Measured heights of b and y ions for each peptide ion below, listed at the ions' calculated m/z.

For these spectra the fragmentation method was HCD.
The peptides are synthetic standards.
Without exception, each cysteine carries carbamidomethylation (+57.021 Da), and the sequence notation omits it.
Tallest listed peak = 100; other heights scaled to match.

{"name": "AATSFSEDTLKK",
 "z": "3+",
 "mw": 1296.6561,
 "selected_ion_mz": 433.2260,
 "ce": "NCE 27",
 "msms": [[143.081, 54, "b2"], [147.113, 22, "y1"], [244.129, 7, "b3"], [245.173, 10, "y4++"], [275.208, 13, "y2"], [302.687, 6, "y5++"], [388.292, 7, "y3"], [410.724, 19, "y7++"], [484.258, 69, "y8++"], [489.340, 15, "y4"], [527.774, 62, "y9++"], [576.283, 3, "b11++"], [578.298, 100, "y10++"], [604.366, 18, "y5"], [613.817, 26, "y11++"], [733.409, 19, "y6"], [820.441, 74, "y7"], [967.509, 35, "y8"], [1054.542, 13, "y9"]]}

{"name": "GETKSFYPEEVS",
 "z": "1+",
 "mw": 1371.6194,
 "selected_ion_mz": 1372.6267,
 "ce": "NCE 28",
 "msms": [[187.071, 1, "b2"], [288.119, 2, "b3"], [416.214, 6, "b4"], [503.246, 9, "b5"], [560.256, 33, "y5"], [650.314, 18, "b6"], [723.320, 30, "y6"], [813.378, 100, "b7"], [870.388, 3, "y7"], [910.430, 4, "b8"], [1039.473, 9, "b9"], [1085.515, 4, "y9"], [1168.516, 19, "b10"], [1186.563, 9, "y10"], [1267.584, 35, "b11"]]}

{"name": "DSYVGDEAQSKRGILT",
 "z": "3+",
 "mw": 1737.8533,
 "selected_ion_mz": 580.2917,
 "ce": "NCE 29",
 "msms": [[120.066, 2, "y1"], [203.066, 13, "b2"], [233.150, 4, "y2"], [346.234, 1, "y3"], [366.130, 16, "b3"], [387.745, 1, "y7++"], [403.255, 1, "y4"], [451.775, 1, "y8++"], [465.198, 2, "b4"], [487.293, 6, "y9++"], [551.814, 13, "y10++"], [559.356, 2, "y5"], [609.328, 6, "y11++"], [637.839, 100, "y12++"], [687.373, 54, "y13++"], [768.904, 18, "y14++"], [774.483, 4, "y7"], [812.420, 1, "y15++"], [902.542, 3, "y8"], [973.579, 2, "y9"], [1102.621, 1, "y10"], [1217.648, 1, "y11"], [1274.670, 1, "y12"]]}

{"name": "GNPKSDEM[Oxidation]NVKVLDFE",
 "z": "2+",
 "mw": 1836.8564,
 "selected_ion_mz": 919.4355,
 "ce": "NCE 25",
 "msms": [[148.060, 2, "y1"], [172.072, 5, "b2"], [269.124, 4, "b3"], [295.129, 16, "y2"], [397.219, 5, "b4"], [410.156, 4, "y3"], [484.251, 6, "b5"], [523.240, 12, "y4"], [544.737, 2, "b10++"], [599.278, 10, "b6"], [608.785, 5, "b11++"], [622.308, 10, "y5"], [658.319, 43, "b12++"], [714.861, 37, "b13++"], [728.321, 7, "b7"], [750.403, 24, "y6"], [772.375, 85, "b14++"], [833.903, 100, "y14++"], [845.909, 34, "b15++"], [849.472, 4, "y7"], [875.356, 3, "b8"], [890.925, 2, "y15++"], [963.515, 5, "y8"], [989.399, 5, "b9"], [1088.468, 26, "b10"], [1110.550, 5, "y9"], [1216.563, 10, "b11"], [1239.593, 6, "y10"], [1315.631, 7, "b12"], [1354.620, 5, "y11"], [1428.715, 3, "b13"], [1441.651, 18, "y12"], [1543.742, 2, "b14"], [1569.746, 2, "y13"], [1666.799, 1, "y14"]]}

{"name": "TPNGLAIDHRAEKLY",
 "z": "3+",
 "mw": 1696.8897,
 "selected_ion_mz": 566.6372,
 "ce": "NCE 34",
 "msms": [[182.081, 58, "y1"], [199.108, 28, "b2"], [295.165, 19, "y2"], [312.174, 4, "y5++"], [313.151, 3, "b3"], [370.172, 13, "b4"], [390.224, 1, "y6++"], [423.260, 8, "y3"], [458.754, 100, "y7++"], [483.256, 7, "b5"], [516.267, 9, "y8++"], [538.286, 2, "b10++"], [552.303, 2, "y4"], [554.293, 7, "b6"], [572.809, 14, "y9++"], [573.804, 2, "b11++"], [608.328, 36, "y10++"], [623.340, 10, "y5"], [638.326, 3, "b12++"], [664.870, 8, "y11++"], [667.377, 2, "b7"], [693.380, 31, "y12++"], [702.373, 9, "b13++"], [750.402, 35, "y13++"], [758.915, 2, "b14++"], [779.441, 5, "y6"], [782.404, 6, "b8"], [798.928, 5, "y14++"], [916.500, 21, "y7"], [1031.527, 12, "y8"], [1144.611, 8, "y9"], [1215.648, 10, "y10"]]}